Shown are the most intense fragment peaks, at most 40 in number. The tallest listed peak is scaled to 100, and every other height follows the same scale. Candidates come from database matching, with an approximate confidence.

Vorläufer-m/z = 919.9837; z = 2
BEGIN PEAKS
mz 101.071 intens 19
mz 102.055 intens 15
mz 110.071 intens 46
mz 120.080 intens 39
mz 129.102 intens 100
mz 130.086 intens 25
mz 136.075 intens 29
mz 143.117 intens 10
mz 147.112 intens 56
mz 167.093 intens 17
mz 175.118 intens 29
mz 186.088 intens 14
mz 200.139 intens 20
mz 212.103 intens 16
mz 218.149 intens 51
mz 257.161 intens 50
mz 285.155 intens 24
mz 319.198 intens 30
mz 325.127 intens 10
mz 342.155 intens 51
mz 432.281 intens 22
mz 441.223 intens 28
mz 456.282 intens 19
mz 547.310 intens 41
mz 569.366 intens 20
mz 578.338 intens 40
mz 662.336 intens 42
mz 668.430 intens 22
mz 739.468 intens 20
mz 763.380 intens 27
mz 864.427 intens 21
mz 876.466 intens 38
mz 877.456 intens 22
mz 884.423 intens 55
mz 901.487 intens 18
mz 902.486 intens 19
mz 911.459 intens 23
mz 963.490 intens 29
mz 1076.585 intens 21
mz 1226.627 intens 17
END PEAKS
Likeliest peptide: AGGVASGLNHVLTN[Deamidated]DLTAK [confident, 99%]
PTMs: deamidation on N14; Precursor mass error: -0.3 ppm; Intensity explained: 60%; Residues whose order the peaks leave open: A1-G3, A5-L8, N9-H10
Labelled peaks:
y1 147.112
y2 218.149
y3 319.198
y4 432.281
y5 547.310
y6 662.336
y7 763.380
y8 876.466
y11 1226.627
b3 186.088
b4 285.155
b10 864.427
b11 963.490
b12 1076.585
y1-H2O 129.102
y1-NH3 130.086
y2-H2O 200.139
a2 101.071
a4 257.161
p-NH3++ 911.459
imm(H) 110.071

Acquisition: Origin (species): Homo sapiens. The sample: run type: fraction series; strain: MHCC97H; material: cells; health: hepatocellular carcinoma; method: Q Exactive, data-dependent LC-MS/MS. MS/MS fragmentation: HCD.